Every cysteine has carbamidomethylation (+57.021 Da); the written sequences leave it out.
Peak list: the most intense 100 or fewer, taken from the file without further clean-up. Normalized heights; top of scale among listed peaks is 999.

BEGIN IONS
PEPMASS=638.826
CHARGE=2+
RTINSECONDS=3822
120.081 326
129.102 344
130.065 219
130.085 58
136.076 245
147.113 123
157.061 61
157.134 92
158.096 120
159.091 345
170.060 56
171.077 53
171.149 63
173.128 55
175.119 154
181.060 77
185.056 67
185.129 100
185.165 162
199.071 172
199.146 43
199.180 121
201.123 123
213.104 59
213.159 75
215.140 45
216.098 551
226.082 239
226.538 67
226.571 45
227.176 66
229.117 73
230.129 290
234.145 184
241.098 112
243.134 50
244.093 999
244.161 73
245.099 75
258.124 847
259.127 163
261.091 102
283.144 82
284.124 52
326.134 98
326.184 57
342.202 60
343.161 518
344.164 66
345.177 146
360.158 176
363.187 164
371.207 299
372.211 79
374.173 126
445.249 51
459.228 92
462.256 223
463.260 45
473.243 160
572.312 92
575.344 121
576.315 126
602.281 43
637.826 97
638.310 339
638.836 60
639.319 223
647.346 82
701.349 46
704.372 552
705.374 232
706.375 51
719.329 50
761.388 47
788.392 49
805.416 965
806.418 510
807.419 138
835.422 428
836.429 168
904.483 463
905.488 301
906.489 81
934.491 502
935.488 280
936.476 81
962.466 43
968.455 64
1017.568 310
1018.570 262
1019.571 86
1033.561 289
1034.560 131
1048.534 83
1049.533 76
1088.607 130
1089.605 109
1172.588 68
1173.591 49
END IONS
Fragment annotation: 129.102 is y1-H2O | 130.085 is y1-NH3 | 147.113 is y1 | 216.098 is a2 | 226.082 is b2-H2O | 234.145 is y2 | 244.093 is b2 | 326.134 is b3-NH3 | 342.202 is EIV internal | 343.161 is b3 | 344.164 is b3 isotope | 345.177 is y3-H2O | 360.158 is VME internal | 363.187 is y3 | 374.173 is MEI internal | 459.228 is EVVM internal | 462.256 is y4 | 463.260 is y4 isotope | 473.243 is VMEI internal | 575.344 is y5 | 835.422 is y7 | 836.429 is y7 isotope | 934.491 is y8 | 935.488 is y8 isotope | 1033.561 is y9 | 1034.560 is y9 isotope
Proposed peptide: NEVVMEIVESK
Confidence in the match: very high
Modifications: none; Monoisotopic mass: 1275.6381 Da; Intensity explained: 36%; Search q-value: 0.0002

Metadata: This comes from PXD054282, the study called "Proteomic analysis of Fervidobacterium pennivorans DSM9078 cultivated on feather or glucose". Origin (species): Fervidobacterium pennivorans DSM 9078. Recorded for this sample: strain: DSM 9078; genome: CP003260. Protease used: trypsin. Data acquired on Orbitrap Exploris 480.